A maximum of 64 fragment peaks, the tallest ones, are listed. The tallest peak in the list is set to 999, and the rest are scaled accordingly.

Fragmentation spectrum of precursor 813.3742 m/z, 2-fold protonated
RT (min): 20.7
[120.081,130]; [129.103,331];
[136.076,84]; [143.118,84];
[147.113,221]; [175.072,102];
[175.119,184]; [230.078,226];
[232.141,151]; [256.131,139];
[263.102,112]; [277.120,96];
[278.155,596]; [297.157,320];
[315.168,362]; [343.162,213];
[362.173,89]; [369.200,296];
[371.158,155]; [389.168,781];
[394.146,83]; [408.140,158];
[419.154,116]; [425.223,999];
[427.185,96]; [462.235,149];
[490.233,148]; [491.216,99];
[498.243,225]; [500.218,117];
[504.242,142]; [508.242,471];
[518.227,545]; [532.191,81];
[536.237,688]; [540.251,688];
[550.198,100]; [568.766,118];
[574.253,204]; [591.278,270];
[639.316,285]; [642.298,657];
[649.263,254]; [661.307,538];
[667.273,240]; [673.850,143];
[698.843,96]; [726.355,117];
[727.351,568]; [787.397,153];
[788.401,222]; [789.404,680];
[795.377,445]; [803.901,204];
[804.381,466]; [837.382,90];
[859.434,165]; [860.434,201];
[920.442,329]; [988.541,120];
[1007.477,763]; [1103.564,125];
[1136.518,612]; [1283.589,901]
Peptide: GDGIFESMKYEHGR (almost certain)
PTMs: none; Calculated mass: 1624.7304 Da; Mass error: +2.1 ppm; Share of listed intensity explained: 41%; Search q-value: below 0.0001; Protein: Aminotransferase, class IV (DVU_3047, Q726Q9); Position in protein: 55-68; Organism: Nitratidesulfovibrio vulgaris; Residues the ladder does not order: G1-D2
Interpreted peaks:
- imm F, 120.08
- imm Y, 136.08
- y1+, 175.12
- b3+, 230.08
- y2+, 232.14
- int FE, 277.12
- a4+, 315.17
- b4+, 343.16
- y3+, 369.20
- a5+, 462.24
- b5+, 490.23
- y4+, 498.24
- y8++, 504.24
- y9++, 568.77
- y10++, 642.30
- y5+, 661.31
- y11++, 698.84
- y12++, 727.35
- y6+, 789.40
- y7+, 920.44
- y8+, 1007.48
- y9+, 1136.52
- y10+, 1283.59

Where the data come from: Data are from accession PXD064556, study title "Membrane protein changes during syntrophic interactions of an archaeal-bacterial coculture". Organisms in this study: Nitratidesulfovibrio vulgaris str. Hildenborough and Methanococcus maripaludis S2. Experimental condition: material: whole cells; medium: CCMA medium, anaerobic, 37 °C; time: stationary phase. Protein cleavage by trypsin. Mass spectrometer Orbitrap Exploris 480, fragmentation HCD.